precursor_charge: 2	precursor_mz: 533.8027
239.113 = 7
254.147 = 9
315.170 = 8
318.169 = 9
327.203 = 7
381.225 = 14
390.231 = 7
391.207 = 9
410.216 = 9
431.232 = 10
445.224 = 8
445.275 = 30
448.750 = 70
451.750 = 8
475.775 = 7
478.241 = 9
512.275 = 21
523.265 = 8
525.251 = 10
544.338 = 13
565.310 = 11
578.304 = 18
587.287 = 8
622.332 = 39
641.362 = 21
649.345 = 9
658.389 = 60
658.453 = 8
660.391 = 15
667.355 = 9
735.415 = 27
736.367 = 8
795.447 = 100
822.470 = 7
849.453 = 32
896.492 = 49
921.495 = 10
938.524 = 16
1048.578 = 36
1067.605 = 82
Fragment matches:
m/z 445.28: y4
m/z 544.34: y5
m/z 658.39: y6
m/z 795.45: y7
m/z 896.49: y8
m/z 448.75: y8 2+
m/z 523.27: b5
m/z 622.33: b6
m/z 735.42: b7
m/z 849.45: b8
m/z 315.17: y3-NH3
m/z 641.36: y6-NH3
m/z 254.15: b3-H2O
m/z 391.21: b4-H2O
m/z 451.75: b9-H2O 2+
m/z 239.11: internal-TH
m/z 327.20: internal-NVL
Likeliest peptide: GITHNVLNAK
Match probability: 99%
Close rivals: none
Monoisotopic mass: 1065.5931 Da | Precursor error: -2.1 ppm | Explained intensity: 59% | Protein match: Protein translocase subunit SecA (secA, A0A1M5JL05) | Protein's organism: Flavobacterium johnsoniae | Observed mass: 1065.591 Da

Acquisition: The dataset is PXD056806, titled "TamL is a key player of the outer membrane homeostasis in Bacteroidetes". The specimen is from Flavobacterium johnsoniae. Sample conditions: medium: CYE medium. The proteins had been digested by trypsin. What were the spectra measured on? timsTOF Pro.